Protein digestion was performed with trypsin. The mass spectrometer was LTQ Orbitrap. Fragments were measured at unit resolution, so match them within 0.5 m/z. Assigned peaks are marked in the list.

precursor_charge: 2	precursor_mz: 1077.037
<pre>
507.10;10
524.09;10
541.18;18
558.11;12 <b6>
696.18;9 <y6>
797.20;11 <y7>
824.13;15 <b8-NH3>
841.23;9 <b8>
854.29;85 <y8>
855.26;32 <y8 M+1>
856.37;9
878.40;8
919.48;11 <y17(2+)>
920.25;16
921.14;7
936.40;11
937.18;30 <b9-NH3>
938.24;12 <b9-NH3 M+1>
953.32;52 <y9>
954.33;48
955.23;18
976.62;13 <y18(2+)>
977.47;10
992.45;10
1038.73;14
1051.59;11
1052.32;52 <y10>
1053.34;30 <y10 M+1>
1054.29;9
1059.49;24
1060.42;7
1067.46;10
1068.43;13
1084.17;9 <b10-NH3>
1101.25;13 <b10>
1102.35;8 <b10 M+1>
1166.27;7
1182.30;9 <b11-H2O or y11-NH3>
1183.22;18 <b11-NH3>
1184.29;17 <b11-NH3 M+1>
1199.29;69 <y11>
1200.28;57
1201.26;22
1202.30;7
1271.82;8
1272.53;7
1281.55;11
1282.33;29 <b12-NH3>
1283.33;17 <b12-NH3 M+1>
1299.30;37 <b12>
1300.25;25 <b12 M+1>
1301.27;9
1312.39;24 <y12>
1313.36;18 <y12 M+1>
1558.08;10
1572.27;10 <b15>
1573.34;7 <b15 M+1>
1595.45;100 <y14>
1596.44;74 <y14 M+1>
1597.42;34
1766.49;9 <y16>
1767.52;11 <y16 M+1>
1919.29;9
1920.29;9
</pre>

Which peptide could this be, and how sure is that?
NSNAGNPWLFVVGTDYALSK (almost certain)

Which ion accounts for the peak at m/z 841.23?
Peak m/z 841.23 -> b8: the first 8 residues (NSNAGNPW), charge 1+.

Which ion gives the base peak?
The signal at m/z 1595.45 corresponds to y14, namely the last 14 residues (PWLFVVGTDYALSK), charge 1+.

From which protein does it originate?
Outer membrane porin protein (R38712_02872, A0ABM9IP99, Ralstonia pickettii), residues 288 to 307 (shared; other genes: 1).

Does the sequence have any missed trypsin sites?
No missed sites.